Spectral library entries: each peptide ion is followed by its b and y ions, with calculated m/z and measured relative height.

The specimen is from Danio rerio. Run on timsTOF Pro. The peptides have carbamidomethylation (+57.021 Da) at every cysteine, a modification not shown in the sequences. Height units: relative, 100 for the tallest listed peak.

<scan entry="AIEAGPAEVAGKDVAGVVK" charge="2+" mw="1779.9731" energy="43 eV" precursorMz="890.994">
<mz_array>246.181 314.171 345.250 385.208 402.271 442.230 473.308 539.282 572.377 610.320 687.404 739.362 815.499 838.430 872.520 909.468 943.557 966.489 1042.625 1094.584 1171.668 1209.611 1308.679 1339.758</mz_array>
<intensity_array>100 98 26 81 46 42 54 33 30 48 55 57 61 51 47 13 45 26 56 31 20 25 31 41</intensity_array>
<assignment>"y2" "b3" "y3" "b4" "y4" "b5" "y5" "b6" "y6" "b7" "y7" "b8" "y8" "b9" "y9" "b10" "y10" "b11" "y11" "b12" "y12" "b13" "b14" "y14"</assignment>
</scan>

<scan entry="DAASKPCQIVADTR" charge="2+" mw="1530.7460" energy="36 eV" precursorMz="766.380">
<mz_array>187.071 258.108 276.167 345.140 391.194 462.231 473.235 561.299 570.288 674.383 802.442 858.377 962.472 971.461 1059.525 1070.530 1141.567 1187.620 1256.594 1274.652</mz_array>
<intensity_array>13 49 26 32 50 39 48 26 45 16 24 33 30 15 100 23 17 18 44 39</intensity_array>
<assignment>"b2" "b3" "y2" "b4" "y3" "y4" "b5" "y5" "b6" "y6" "y7" "b8" "y8" "b9" "y9" "b10" "b11" "y10" "b12" "y11"</assignment>
</scan>

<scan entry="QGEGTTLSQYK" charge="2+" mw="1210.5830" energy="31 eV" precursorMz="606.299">
<mz_array>310.176 315.130 438.235 525.267 574.247 638.351 739.398 840.446 897.468 1026.510 1065.485 1083.532</mz_array>
<intensity_array>50 60 43 57 24 100 10 29 41 25 45 37</intensity_array>
<assignment>"y2" "b3" "y3" "y4" "b6" "y5" "y6" "y7" "y8" "y9" "b10" "y10"</assignment>
</scan>